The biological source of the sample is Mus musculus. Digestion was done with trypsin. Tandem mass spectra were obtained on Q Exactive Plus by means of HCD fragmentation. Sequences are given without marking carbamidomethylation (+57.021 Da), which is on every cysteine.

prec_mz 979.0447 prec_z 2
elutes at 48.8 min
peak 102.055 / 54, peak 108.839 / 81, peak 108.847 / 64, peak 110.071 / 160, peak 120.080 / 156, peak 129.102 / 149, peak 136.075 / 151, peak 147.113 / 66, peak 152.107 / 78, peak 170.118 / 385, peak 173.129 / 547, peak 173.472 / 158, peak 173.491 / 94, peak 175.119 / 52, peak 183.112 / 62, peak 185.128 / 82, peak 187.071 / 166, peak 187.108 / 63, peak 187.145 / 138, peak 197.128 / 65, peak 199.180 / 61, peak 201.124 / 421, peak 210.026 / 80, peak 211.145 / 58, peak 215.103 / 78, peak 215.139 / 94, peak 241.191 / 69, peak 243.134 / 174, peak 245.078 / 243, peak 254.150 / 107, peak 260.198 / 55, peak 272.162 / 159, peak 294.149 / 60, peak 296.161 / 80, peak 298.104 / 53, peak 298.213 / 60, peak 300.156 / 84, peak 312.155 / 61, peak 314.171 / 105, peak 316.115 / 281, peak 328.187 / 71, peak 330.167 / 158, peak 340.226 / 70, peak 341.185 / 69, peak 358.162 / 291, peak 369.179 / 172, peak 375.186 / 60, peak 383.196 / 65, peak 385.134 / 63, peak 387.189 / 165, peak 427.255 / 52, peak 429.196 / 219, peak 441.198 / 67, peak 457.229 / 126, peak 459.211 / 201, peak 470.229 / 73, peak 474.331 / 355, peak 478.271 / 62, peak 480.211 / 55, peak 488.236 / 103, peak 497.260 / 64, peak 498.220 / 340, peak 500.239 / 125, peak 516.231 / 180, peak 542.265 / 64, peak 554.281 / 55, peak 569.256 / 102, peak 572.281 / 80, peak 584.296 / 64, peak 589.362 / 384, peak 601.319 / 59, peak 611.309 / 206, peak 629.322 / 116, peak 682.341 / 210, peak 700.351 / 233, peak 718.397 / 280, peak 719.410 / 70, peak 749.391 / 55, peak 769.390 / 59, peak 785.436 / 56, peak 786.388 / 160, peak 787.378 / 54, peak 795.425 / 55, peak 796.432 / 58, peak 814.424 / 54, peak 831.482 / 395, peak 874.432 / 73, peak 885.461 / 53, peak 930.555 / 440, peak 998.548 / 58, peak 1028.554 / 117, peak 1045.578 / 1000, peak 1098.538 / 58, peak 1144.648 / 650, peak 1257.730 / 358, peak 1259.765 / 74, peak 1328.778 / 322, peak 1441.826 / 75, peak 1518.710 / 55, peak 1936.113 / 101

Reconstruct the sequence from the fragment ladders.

The 2+ precursor at m/z 979.0447 corresponds to a neutral mass of 1956.075 Da.

y fragments, read from the C-terminus, starting with one water and one proton (19.018):
y1 147.113: +128.095 = K
y2 260.198: +113.085 = L/I
y? 474.331: +214.133 = possibly L/I + T (order not shown)
y? 589.362: +115.031 = D
y? 718.397: +129.035 = E
y? 831.482: +113.085 = L/I
y? 930.555: +99.073 = V
y? 1045.578: +115.023 = D
y? 1144.648: +99.070 = V
y? 1257.730: +113.082 = L/I
y? 1328.778: +71.048 = A
From the final y ion to the whole peptide (MH+): 628.30 = a gap, left open

b series, N-terminal residue first, counted from a proton (1.007):
b2 201.124: +200.117 = possibly L/I + S, or T + V (order not shown)
b3 272.162: +71.038 = A
b4 387.189: +115.027 = D
b5 516.231: +129.042 = E
b6 629.322: +113.091 = L/I
b7 700.351: +71.029 = A

Result: (200.117 Da)ADELALVDVLED(214.133 Da)LK, incomplete where a mass is shown. L stands for leucine or isoleucine, which have the same mass.

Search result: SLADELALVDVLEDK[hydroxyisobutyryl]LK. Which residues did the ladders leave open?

200.117 = SL (calculated 200.116)
214.133 = K[hydroxyisobutyryl] (calculated 214.132)
Its calculated mass is 1956.067 Da, and the precursor gives 1956.075.

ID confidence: high
Interpreted peaks: 147.11 (y1); 260.20 (y2); 474.33 (y3); 589.36 (y4); 718.40 (y5); 831.48 (y6); 930.56 (y7); 1045.58 (y8); 1144.65 (y9); 1257.73 (y10); 1328.78 (y11); 201.12 (b2); 272.16 (b3); 387.19 (b4); 516.23 (b5); 629.32 (b6); 700.35 (b7); 129.10 (y1-H2O); 1028.55 (y8-NH3); 183.11 (b2-H2O); 254.15 (b3-H2O); 369.18 (b4-H2O); 498.22 (b5-H2O); 611.31 (b6-H2O); 682.34 (b7-H2O); 795.43 (b8-H2O); 173.13 (a2); 488.24 (a5); 601.32 (a6); 185.13 (internal-LA); 187.07 (internal-AD); 187.11 (internal-VD-CO); 215.10 (internal-VD); 215.14 (internal-EL-CO); 243.13 (internal-EL); 245.08 (internal-DE); 296.16 (internal-ELA-H2O); 298.10 (internal-ADE-H2O); 298.21 (internal-LAL); 300.16 (internal-LAD); 314.17 (internal-ELA); 316.12 (internal-ADE); 328.19 (internal-LVD); 330.17 (internal-DK[hydroxyisobutyryl]); 358.16 (internal-DEL); 427.26 (internal-ELAL); 429.20 (internal-LADE); 441.20 (internal-EDK[hydroxyisobutyryl]-H2O); 457.23 (internal-DVLE); 459.21 (internal-EDK[hydroxyisobutyryl]); 102.06 (immonium E)